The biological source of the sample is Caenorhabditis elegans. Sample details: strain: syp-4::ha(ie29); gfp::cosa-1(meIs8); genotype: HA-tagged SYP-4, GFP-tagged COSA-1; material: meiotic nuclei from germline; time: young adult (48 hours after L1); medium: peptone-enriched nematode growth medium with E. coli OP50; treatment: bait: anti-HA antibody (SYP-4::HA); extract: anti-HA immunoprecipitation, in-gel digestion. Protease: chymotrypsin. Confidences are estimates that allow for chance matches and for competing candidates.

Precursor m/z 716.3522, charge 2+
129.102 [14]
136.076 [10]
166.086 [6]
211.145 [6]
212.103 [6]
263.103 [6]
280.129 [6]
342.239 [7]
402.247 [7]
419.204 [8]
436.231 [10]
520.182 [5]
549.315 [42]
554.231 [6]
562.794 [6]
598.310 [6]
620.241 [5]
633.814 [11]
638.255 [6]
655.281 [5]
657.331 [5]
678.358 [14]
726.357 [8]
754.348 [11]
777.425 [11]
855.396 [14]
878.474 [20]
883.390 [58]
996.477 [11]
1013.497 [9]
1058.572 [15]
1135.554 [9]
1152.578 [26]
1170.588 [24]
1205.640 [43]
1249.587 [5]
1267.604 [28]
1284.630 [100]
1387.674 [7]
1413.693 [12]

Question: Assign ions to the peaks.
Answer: b8 883.390, y10 1205.640, y4 549.315, b10 1152.578, y7 878.474, y5 678.358, a8 855.396, b7 754.348, b11++ 633.814, y6 777.425, b9 996.477, y3 436.231, b10-NH3 1135.554, a7 726.357, y3-NH3 419.204, b6-NH3 638.255, y1 166.086, y2-NH3 263.103, b5 554.231, y2 280.129, b6 655.281, b11-NH3 1249.587

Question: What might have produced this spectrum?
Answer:
1. (pyro)-QDGNRTVEIRNF 0.99

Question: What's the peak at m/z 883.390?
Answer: That peak, m/z 883.390, is b8: the first 8 residues (QDGNRTVE), charge 1+.

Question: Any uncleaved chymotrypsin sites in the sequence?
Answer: No missed cleavages.